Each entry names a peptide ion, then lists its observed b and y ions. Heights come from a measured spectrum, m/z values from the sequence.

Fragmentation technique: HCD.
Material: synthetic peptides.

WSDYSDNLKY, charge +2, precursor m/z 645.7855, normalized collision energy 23
1. '182.08': 25 y1
2. '274.12': 39 b2
3. '310.18': 33 y2
4. '389.15': 14 b3
5. '423.26': 7 y3
6. '537.30': 7 y4
7. '552.21': 5 b4
8. '555.25': 7 b9 2+
9. '652.33': 18 y5
10. '739.36': 38 y6
11. '754.27': 3 b6
12. '902.43': 27 y7
13. '981.39': 19 b8
14. '1017.45': 100 y8
15. '1104.48': 78 y9
16. '1109.49': 6 b9

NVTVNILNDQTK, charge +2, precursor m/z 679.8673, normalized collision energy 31
1. '147.11': 12 y1
2. '214.12': 100 b2
3. '248.16': 16 y2
4. '315.17': 53 b3
5. '376.22': 15 y3
6. '414.23': 3 b4
7. '491.25': 25 y4
8. '528.28': 6 b5
9. '605.29': 51 y5
10. '641.36': 6 b6
11. '718.37': 88 y6
12. '831.46': 34 y7
13. '945.50': 97 y8
14. '1044.57': 42 y9
15. '1111.57': 2 b10
16. '1145.62': 91 y10

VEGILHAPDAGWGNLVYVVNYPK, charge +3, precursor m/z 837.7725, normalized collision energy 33
1. '147.11': 20 y1
2. '229.12': 18 b2
3. '244.17': 45 y2
4. '286.14': 13 b3
5. '325.19': 5 b6 2+
6. '407.23': 18 y3
7. '521.27': 19 y4
8. '620.34': 36 y5
9. '623.81': 12 b12 2+
10. '649.37': 16 b6
11. '652.33': 16 b13 2+
12. '709.35': 14 b14 2+
13. '719.41': 32 y6
14. '720.40': 41 b7
15. '765.89': 24 b15 2+
16. '882.47': 100 y7
17. '932.48': 11 b9
18. '981.54': 51 y8
19. '1003.52': 11 b10
20. '1060.54': 33 b11
21. '1094.62': 9 y9
22. '1246.62': 8 b12
23. '1265.69': 9 y11
24. '1303.64': 11 b13
25. '1417.69': 14 b14